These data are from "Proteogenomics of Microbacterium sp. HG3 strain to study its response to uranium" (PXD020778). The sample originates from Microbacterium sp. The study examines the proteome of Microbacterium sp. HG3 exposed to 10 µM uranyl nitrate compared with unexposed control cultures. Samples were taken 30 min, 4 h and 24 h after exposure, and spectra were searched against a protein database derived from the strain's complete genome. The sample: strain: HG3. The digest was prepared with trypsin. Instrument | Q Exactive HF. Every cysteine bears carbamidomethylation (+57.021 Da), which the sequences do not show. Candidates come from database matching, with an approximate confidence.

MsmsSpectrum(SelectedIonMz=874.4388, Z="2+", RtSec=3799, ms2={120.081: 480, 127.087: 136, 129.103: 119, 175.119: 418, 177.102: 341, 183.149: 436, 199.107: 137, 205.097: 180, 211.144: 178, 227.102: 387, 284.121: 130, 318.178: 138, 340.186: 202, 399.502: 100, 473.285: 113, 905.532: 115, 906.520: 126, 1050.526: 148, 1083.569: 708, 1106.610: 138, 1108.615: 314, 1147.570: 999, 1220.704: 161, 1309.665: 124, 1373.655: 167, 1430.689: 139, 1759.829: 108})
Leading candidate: GFLGPEPSTEM[+15.9949]IAQVR, fairly high
Modified residues: oxidation on M11
Chemical formula: C76H122N20O25S
Monoisotopic mass: 1746.8611 Da
Intensity explained: 58%
Neutral mass: 1746.863 Da
Residues whose order the peaks leave open: G1-F2, P5-E6, S8-I12, A13-V15
Fragment assignments: y1 (175.119), y4 (473.285), y9 (1050.526), y10 (1147.570), y12 (1373.655), y13 (1430.689), b2 (205.097), b3 (318.178), y12-CH4SO (1309.665), a2 (177.102), PE-CO internal (199.107), PE internal (227.102), GPE internal (284.121), imm F (120.081)